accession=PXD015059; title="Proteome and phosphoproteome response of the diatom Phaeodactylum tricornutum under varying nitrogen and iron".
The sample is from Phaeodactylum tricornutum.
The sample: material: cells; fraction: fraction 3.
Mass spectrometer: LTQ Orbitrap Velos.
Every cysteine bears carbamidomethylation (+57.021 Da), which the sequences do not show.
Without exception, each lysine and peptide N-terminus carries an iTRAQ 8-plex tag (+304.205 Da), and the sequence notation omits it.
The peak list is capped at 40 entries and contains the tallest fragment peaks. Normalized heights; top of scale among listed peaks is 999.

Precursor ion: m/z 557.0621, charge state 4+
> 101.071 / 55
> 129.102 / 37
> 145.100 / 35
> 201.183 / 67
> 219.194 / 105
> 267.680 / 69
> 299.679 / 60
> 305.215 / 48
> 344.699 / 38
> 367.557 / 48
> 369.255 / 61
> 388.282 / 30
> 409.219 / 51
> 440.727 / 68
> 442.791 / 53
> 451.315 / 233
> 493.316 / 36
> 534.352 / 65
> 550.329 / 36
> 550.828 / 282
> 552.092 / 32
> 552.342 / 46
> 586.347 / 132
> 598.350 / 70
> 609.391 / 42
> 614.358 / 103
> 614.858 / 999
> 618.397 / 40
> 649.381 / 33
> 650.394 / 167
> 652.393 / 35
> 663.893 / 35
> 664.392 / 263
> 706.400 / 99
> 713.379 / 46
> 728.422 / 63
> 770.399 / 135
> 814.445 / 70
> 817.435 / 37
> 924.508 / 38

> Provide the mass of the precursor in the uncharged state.
In daltons, 2224.219, from (m/z − 1.00728) × 4.

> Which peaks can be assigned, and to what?
y1 +K 451.315, y2 +M[+15.9949] 598.350, y2(2+) 299.679, y3 +D 713.379, y4 +G 770.399, b1(2+) +K 369.255, b2(2+) +F 442.791, b3(2+) +T 493.316, b4(2+) +D 550.828, b5(2+) +A 586.347, b6(2+) +G 614.858, b7(2+) +V 664.392, b8(2+) +Q 728.422, b10(2+) +GD 814.445, y2-CH4SO 534.352, y2-CH4SO(2+) 267.680, y3-CH4SO 649.381, y4-CH4SO 706.400, y5-H2O(2+) 440.727, imm(Q) 101.071, intact tag 305.215

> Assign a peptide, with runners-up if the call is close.
KFTDAGVQGDM[+15.9949]K
Reliability: very strong, 99%